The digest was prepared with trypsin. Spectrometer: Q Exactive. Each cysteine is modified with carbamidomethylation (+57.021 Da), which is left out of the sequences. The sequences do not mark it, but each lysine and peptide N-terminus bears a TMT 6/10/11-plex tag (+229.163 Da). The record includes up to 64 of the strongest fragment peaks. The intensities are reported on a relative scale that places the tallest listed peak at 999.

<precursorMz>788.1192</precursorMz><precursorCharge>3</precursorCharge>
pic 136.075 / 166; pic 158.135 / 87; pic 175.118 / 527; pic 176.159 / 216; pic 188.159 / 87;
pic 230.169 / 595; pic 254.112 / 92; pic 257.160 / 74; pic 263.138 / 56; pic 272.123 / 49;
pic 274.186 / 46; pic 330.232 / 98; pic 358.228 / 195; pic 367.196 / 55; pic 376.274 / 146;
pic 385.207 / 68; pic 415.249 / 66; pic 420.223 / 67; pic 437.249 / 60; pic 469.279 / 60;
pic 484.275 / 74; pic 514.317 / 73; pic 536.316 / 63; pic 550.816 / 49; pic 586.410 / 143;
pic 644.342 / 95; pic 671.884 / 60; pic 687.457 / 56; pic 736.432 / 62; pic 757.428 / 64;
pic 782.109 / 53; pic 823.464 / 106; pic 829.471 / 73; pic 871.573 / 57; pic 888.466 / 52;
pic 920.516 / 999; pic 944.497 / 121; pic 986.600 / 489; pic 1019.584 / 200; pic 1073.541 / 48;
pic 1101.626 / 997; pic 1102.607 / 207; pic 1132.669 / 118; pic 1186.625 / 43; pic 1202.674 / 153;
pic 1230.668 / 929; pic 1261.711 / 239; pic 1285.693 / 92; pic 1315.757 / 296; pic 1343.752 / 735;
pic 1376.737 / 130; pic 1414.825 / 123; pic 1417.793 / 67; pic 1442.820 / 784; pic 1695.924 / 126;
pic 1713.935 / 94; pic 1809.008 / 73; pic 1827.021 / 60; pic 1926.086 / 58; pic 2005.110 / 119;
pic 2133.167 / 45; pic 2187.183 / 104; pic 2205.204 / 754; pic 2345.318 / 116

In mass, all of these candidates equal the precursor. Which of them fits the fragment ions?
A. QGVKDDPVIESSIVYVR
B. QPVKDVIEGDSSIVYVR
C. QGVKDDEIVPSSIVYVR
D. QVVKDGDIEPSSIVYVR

Answer: C

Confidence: 99%
Identified fragments:
136.08,Imm-Y
175.12,y(1)
230.17,cleaved tag
254.11,internal PSS-H2O
257.16,y(2)-NH3
263.14,internal VY
272.12,internal PSS
274.19,y(2)
330.23,a(1)
358.23,b(1)
385.21,internal PSSI
415.25,b(2)
420.22,y(3)-NH3
437.25,y(3)
484.28,internal PSSIV
514.32,b(3)
536.32,y(4)
736.43,y(6)
782.11,p-H2O^3
823.46,y(7)
871.57,b(4)
920.52,y(8)
986.60,b(5)
1019.58,y(9)
1101.63,b(6)
1132.67,y(10)
1202.67,a(7)
1230.67,b(7)
1261.71,y(11)
1315.76,a(8)
1343.75,b(8)
1376.74,y(12)
1414.83,a(9)
1442.82,b(9)
1695.92,b(12)-H2O
1713.94,b(12)
1809.01,b(13)-H2O
1827.02,b(13)
1926.09,b(14)
2005.11,y(16)